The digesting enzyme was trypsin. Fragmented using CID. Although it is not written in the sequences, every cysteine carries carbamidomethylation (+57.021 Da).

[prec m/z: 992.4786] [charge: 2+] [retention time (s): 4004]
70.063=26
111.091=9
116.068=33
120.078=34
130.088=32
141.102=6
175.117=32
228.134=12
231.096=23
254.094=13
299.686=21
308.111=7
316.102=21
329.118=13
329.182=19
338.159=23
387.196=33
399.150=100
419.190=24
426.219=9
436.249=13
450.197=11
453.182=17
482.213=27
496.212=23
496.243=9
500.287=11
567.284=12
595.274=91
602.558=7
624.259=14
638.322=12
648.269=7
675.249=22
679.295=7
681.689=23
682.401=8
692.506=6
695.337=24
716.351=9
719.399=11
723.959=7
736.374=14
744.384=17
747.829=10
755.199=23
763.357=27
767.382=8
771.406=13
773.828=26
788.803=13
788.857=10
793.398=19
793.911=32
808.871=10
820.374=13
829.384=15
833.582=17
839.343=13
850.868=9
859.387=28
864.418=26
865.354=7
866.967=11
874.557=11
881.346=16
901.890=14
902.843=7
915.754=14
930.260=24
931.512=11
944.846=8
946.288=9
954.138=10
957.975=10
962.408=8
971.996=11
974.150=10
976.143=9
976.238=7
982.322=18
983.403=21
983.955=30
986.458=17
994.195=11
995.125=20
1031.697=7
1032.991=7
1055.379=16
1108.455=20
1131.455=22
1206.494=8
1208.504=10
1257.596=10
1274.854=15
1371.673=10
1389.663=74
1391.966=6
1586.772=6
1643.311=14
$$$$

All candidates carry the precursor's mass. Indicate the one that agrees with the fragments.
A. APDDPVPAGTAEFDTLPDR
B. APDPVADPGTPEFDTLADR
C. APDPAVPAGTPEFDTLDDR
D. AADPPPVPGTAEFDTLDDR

It is A, APDDPVPAGTAEFDTLPDR. b and y ions with a match: 12 for A, 3 for B, 1 for C and 1 for D.

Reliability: 99%
Interpreted peaks: 70.063 is imm(P), 120.078 is imm(F), 141.102 is a2, 175.117 is y1, 387.196 is y3, 399.150 is b4, 496.212 is b5, 500.287 is y4, 595.274 is b6, 695.337 is y13++, 716.351 is y6, 763.357 is b8, 793.398 is y15++, 820.374 is b9, 983.955 is precursor-NH3++, 1371.673 is y13-H2O, 1389.663 is y13